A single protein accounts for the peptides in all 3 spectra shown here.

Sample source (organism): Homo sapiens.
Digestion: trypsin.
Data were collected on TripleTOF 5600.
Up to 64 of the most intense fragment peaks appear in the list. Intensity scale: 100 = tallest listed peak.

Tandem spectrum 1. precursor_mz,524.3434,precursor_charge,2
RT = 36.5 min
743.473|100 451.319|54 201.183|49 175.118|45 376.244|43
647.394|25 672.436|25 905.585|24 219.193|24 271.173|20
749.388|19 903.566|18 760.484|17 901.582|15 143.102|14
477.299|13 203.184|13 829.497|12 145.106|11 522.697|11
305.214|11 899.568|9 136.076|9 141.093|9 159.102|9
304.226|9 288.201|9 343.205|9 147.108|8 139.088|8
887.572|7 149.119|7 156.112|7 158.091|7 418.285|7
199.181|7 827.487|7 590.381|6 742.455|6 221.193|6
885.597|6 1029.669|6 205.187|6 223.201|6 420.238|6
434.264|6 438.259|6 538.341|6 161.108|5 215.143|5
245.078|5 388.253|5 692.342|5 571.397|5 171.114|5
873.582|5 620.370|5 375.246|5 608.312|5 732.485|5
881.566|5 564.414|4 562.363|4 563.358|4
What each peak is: 175.118: y1+ +R, 288.201: y2+ +I, 571.397: y5+ +IGL, 672.436: y6+ +T, 376.244: b1+ +[iTRAQ8plex]-A, 477.299: b2+ +T, 590.381: b3+ +I, 647.394: b4+ +G, 760.484: b5+ +L, 873.582: b6+ +I, 158.091: y1-NH3+, 271.173: y2-NH3+, 732.485: a5+
Peptide: [iTRAQ8plex]-ATIGLIR
Assignment confidence: very likely, 95%

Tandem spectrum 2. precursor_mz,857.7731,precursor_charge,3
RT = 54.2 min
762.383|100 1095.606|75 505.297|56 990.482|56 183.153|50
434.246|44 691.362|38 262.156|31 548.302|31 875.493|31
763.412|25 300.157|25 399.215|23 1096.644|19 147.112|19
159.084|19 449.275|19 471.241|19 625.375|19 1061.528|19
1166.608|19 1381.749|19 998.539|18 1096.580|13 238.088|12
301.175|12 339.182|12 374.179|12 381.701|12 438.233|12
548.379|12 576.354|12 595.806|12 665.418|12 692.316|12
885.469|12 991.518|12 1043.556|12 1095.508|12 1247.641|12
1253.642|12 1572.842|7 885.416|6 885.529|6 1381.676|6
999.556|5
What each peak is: 262.156: y2+ +SR, 399.215: y3+ +H, 625.375: y5+ +LL, 885.469: y7+ +ME, 998.539: y8+ +L, 1095.606: y9+ +P, 548.302: y9++, 1253.642: y11+ +SA, 1381.749: y13+ +GA, 505.297: b2+ +[iTRAQ8plex]-EA, 691.362: b4+ +AD, 762.383: b5+ +A, 875.493: b6+ +I, 1061.528: b8+ +DA, 1043.556: b8-H2O+, 300.157: int. DAI, 374.179: int. LME
Peptide: [iTRAQ8plex]-EAADAIDAEGASAPLMELLHSR
Assignment confidence: near certain, 99%

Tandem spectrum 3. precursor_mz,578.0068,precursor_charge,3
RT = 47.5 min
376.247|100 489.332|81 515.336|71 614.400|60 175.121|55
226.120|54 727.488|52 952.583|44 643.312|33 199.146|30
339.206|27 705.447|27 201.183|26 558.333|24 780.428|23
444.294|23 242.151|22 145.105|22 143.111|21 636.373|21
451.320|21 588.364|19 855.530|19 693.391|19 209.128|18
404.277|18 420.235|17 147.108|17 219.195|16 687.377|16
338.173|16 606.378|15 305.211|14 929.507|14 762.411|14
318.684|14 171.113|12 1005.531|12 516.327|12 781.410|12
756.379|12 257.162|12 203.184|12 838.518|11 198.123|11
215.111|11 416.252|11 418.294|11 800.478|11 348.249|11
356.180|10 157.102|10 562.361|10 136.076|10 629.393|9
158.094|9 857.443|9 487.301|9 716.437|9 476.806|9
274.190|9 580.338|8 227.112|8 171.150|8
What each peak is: 175.121: y1+ +R, 274.190: y2+ +V, 444.294: y4+ +AV, 515.336: y5+ +A, 614.400: y6+ +V, 727.488: y7+ +L, 855.530: y8+ +Q, 952.583: y9+ +P, 476.806: y9++, 376.247: b1+ +[iTRAQ8plex]-A, 489.332: b2+ +L, 636.373: b3+ +M[Oxidation], 693.391: b4+ +G, 780.428: b5+ +S, 1005.531: b7+ +PQ, 158.094: y1-NH3+, 257.162: y2-NH3+, 838.518: y8-NH3+, 629.393: b4-CH4SO+, 762.411: b5-H2O+, 348.249: a1+, 171.113: int. VA, 171.150: int. VV-CO, 198.123: int. PQ-CO, 199.146: int. VV, 226.120: int. PQ, 242.151: int. QL, 339.206: int. PQL, 305.211: tag ion
Peptide: [iTRAQ8plex]-ALM[Oxidation]GSPQLVAAVVR
Assignment confidence: near certain, 99%

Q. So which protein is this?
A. Junction plakoglobin (JUP, P14923).

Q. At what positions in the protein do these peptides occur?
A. ALMGSPQLVAAVVR (178-191), ATIGLIR (500-506), EAADAIDAEGASAPLMELLHSR (616-637).

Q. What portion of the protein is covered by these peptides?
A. Residue count: 43 covered of 745 total (6%).